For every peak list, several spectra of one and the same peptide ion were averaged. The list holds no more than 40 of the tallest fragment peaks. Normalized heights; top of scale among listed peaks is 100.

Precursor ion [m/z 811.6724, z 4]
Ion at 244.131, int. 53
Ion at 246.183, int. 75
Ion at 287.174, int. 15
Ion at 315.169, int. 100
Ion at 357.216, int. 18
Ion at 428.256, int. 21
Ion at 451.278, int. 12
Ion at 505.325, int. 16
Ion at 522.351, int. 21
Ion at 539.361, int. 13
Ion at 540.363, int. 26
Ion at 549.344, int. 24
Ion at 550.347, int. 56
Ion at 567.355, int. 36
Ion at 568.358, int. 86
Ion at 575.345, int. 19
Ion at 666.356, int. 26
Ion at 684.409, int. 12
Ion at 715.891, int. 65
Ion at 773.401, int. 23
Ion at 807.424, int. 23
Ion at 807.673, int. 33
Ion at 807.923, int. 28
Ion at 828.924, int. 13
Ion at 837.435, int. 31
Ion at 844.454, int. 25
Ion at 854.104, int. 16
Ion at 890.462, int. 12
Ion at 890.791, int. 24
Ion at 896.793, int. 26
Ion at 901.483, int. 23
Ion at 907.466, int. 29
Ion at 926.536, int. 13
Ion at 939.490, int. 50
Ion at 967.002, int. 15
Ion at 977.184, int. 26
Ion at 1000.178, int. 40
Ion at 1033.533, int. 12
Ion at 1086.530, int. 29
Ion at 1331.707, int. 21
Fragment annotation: 246.18 -> y2+ +VK, 575.35 -> y5+ +TVE, 844.45 -> y8+ +PGD, 1331.71 -> y12+, 666.36 -> y12++, 715.89 -> y13++ +V, 773.40 -> y14++ +D, 837.44 -> y15++ +Q, 901.48 -> y16++ +K, 967.00 -> y17++ +M, 854.10 -> y22+++, 896.79 -> y23+++ +Q, 939.49 -> y24+++ +K, 977.18 -> y25+++ +I, 315.17 -> b3+ +SNI, 428.26 -> b4+ +I, 684.41 -> b6+ +KQ, 926.54 -> b8+ +LE, 907.47 -> b15++, 890.46 -> b23+++, 1000.18 -> b26+++ +TVE, 357.22 -> y3-H2O+, 828.92 -> y15-NH3++, 287.17 -> a3+, 807.42 -> p-NH3++++, 807.67 -> p-NH3++++ isotope, 807.92 -> p-NH3++++ 2nd isotope, 890.79 -> b23+++ isotope
Top hit: SNIIKQLEQEQMKQDVPSFRPGDTVEVK, confident, 99%
PTMs: none
Chemical formula: C140H231N39O47S
Monoisotopic mass: 3242.6605 Da
Intensity explained: 68%
Protein: Large ribosomal subunit protein bL19 (rplS, P0A7K6)

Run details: The sample was sourced from Escherichia coli. MS/MS fragmentation: HCD.